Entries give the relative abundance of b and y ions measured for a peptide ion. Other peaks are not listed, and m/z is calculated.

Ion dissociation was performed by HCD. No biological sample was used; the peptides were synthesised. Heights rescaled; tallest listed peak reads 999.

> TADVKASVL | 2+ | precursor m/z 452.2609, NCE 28
132.10 623 y1
173.09 802 b2
231.17 59 y2
288.12 256 b3
337.18 23 b7++
387.19 65 b4
515.28 24 b5
517.33 250 y5
586.32 63 b6
616.40 241 y6
673.35 236 b7
731.43 999 y7
772.42 181 b8
802.47 174 y8

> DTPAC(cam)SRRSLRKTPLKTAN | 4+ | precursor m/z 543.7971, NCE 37
133.06 999 y1
204.10 150 y2
217.08 265 b2
433.24 59 y4
510.60 85 b13+++
572.78 109 b10++
580.65 115 b15+++
620.35 83 y16+++
623.35 490 b16+++
652.70 473 y17+++
657.03 192 b17+++
680.71 224 b18+++
870.47 88 b15++

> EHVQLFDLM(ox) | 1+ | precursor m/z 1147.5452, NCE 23
267.11 38 b2
366.18 52 b3
494.24 201 b4
541.23 19 y4
607.32 398 b5
654.32 80 y5
754.39 483 b6
782.38 218 y6
869.42 464 b7
881.44 145 y7
982.50 999 b8
1018.50 31 y8

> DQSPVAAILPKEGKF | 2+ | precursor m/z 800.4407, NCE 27
166.09 14 y1
244.09 466 b2
294.18 27 y2
331.12 309 b3
351.20 104 y3
428.18 36 b4
480.25 52 y4
527.25 104 b5
537.32 29 y10++
586.86 17 y11++
598.28 128 b6
608.34 44 y5
635.38 843 y12++
669.32 194 b7
678.90 449 y13++
705.39 999 y6
717.90 28 b14++
742.93 108 y14++
782.40 247 b8
818.48 495 y7
895.49 145 b9
931.56 294 y8
992.54 6 b10
1002.60 370 y9
1073.64 333 y10
1172.70 63 y11
1249.68 32 b12
1269.76 330 y12
1306.70 11 b13
1356.79 78 y13

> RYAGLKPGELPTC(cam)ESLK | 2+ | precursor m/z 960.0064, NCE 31
147.11 115 y1
260.20 96 y2
347.23 286 y3
391.21 66 b3
448.23 65 b4
476.27 96 y4
543.31 62 b10++
561.31 259 b5
636.30 177 y5
689.41 999 b6
737.35 72 y6
786.90 226 b14++
830.41 441 b15++
834.40 726 y7
886.95 215 b16++
947.49 159 y8
972.53 365 b9
1085.61 590 b10
1133.55 52 y10
1230.60 525 y11
1283.71 60 b12
1358.70 56 y12
1572.78 104 b14

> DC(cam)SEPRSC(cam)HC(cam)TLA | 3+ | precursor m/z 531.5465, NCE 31
203.14 140 y2
276.06 440 b2
304.19 15 y3
363.10 45 b3
492.14 23 b4
551.25 544 y9++
565.21 76 b9++
601.28 120 y5
615.77 164 y10++
645.23 112 b10++
659.29 999 y11++
695.75 124 b11++
739.30 64 y12++
745.29 11 b6
992.36 35 b8
1101.49 50 y9
1129.41 25 b9

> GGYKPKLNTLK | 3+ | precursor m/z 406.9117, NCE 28
115.05 327 b2
136.07 999 immonium Y
147.11 564 y1
260.20 162 y2
278.11 64 b3
294.69 93 y5++
316.18 36 b6++
361.24 233 y3
372.72 203 b7++
406.21 110 b4
429.75 83 b8++
471.31 710 y8++
475.29 654 y4
480.27 157 b9++
503.26 71 b5
536.81 110 b10++
552.84 368 y9++
581.35 260 y10++
588.37 488 y5
631.36 185 b6
716.47 173 y6
744.44 67 b7
813.52 678 y7
858.48 35 b8
959.53 48 b9

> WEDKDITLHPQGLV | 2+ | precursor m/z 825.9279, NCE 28
231.17 19 y2
288.19 11 y3
316.13 151 b2
416.25 61 y4
431.16 82 b3
513.30 999 y5
559.25 48 b4
569.78 62 b9++
610.85 50 y11++
618.31 17 b10++
650.36 224 y6
668.37 162 y12++
674.28 137 b5
682.34 140 b11++
710.85 159 b12++
732.89 81 y13++
763.45 69 y7
767.39 229 b13++
787.36 111 b6
864.49 207 y8
888.41 49 b7
977.58 136 y9
1001.49 119 b8
1092.60 233 y10
1138.55 470 b9
1220.70 75 y11
1235.61 14 b10
1335.73 160 y12
1464.77 35 y13

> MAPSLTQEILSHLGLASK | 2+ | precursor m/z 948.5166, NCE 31
147.11 219 y1
203.08 110 b2
234.14 272 y2
305.18 130 y3
475.29 253 y5
588.37 153 y6
725.43 166 y7
812.46 240 y8
847.48 999 y16++
883.00 146 y17++
925.55 334 y9
1038.63 200 y10
1167.67 213 y11
1295.73 116 y12
1396.78 404 y13

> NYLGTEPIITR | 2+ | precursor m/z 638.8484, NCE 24
278.11 491 b2
391.20 410 b3
500.30 79 y9++
599.39 270 y5
728.43 103 y6
829.48 126 y7
886.50 999 y8
999.58 698 y9

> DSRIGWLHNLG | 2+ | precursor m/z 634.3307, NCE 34
189.12 57 y2
203.07 13 b2
303.17 44 y3
358.18 17 b6++
359.17 76 b3
414.72 16 b7++
440.23 153 y4
472.25 27 b4
483.25 711 b8++
529.27 42 b5
533.30 7 y9++
540.27 999 b9++
553.31 27 y5
576.82 93 y10++
596.81 165 b10++
715.35 216 b6
796.41 17 y7
828.44 696 b7
909.49 9 y8
965.50 157 b8
1079.54 18 b9

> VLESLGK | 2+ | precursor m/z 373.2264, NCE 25
147.11 34 y1
204.13 170 y2
213.16 246 b2
267.15 1 y5++
317.22 87 y3
323.69 38 y6++
342.20 10 b3
404.25 203 y4
429.23 3 b4
533.29 999 y5
542.32 1 b5
646.38 583 y6

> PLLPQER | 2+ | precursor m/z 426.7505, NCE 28
175.12 79 y1
211.14 712 b2
265.14 46 y4++
304.16 9 y2
321.68 46 y5++
324.23 177 b3
432.22 18 y3
529.27 999 y4
642.36 574 y5
755.44 211 y6

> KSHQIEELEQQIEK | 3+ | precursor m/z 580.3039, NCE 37
147.11 609 y1
177.10 86 b3++
216.13 39 b2
241.13 309 b4++
259.15 30 y4++
276.16 568 y2
297.67 165 b5++
353.19 667 b3
362.19 508 b6++
389.24 611 y3
426.71 633 b7++
481.25 979 b4
483.26 142 b8++
517.30 361 y4
547.78 104 b9++
594.34 419 b5
611.81 120 b10++
645.36 536 y5
723.38 424 b6
774.40 999 y6
852.42 743 b7
887.48 445 y7
965.51 217 b8
1016.53 244 y8
1094.55 152 b9
1145.57 146 y9
1222.61 46 b10